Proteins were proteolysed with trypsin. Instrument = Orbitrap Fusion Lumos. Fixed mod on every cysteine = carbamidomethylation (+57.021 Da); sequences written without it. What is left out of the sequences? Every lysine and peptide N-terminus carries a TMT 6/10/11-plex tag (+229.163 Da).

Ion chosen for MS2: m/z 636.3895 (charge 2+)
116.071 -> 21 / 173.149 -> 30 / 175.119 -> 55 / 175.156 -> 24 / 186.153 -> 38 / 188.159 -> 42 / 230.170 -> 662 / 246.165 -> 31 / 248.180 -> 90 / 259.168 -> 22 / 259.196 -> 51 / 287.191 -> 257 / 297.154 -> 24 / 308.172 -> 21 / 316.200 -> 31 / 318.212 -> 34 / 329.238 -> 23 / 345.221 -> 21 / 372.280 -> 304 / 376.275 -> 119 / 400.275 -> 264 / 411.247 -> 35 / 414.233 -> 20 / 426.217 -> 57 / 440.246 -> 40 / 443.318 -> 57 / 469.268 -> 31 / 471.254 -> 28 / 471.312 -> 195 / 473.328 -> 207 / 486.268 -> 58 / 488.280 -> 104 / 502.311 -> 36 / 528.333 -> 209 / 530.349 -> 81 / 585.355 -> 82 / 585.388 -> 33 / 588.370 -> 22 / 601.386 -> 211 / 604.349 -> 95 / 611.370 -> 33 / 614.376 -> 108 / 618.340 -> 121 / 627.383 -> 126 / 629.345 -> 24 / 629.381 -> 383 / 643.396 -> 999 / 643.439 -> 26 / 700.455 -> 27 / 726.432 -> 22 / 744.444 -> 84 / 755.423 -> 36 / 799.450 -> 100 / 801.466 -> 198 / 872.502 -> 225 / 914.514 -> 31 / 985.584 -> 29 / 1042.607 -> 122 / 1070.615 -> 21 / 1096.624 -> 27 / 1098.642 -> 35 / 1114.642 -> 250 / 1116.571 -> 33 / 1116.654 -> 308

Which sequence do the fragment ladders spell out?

For precursor m/z 636.3895 and charge 2+: neutral mass 1270.764 Da.

y ladder from the C-terminus, baseline water + proton = 19.018:
y1 376.275: +357.257 = K(+229.16)
y2 473.328: +97.053 = P
y3 530.349: +57.021 = G
y4 643.396: +113.047 = P(+15.99)
y5 744.444: +101.048 = T
y6 801.466: +57.022 = G
y7 872.502: +71.036 = A
y8 985.584: +113.082 = L/I
End of the y ladder to MH+: 286.19 = G with the terminal +229.16

b ladder as read from the N-terminus, with a proton (1.007) as the base:
b1 287.191: +286.184 = G with the terminal +229.16
b2 400.275: +113.084 = L/I
b3 471.312: +71.037 = A
b4 528.333: +57.021 = G
b5 629.381: +101.048 = T
b(n) 799.450: +170.069 = a stretch that the mass alone does not identify
Mass difference, last b ion to MH+ minus H2O: 454.31 = a gap that fits K(+229.16) + P (order open)

The peptide GIAGTP(ox)GPK is the match, with a theoretical mass of 1270.765 Da. Telling L from I takes more than these masses.

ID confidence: probable, 90%
Assignments: y4 643.396; cleaved tag 230.170; b5 629.381; a2 372.280; b2 400.275; b1 287.191; y7 872.502; a5 601.386; b4 528.333; y2 473.328; y6 801.466; b3 471.312; p-H2O^2 627.383; y1 376.275; b7 799.450; y5 744.444; y3 530.349; a3 443.318; a1 259.196; b5-H2O 611.370; y8 985.584; y5-H2O 726.432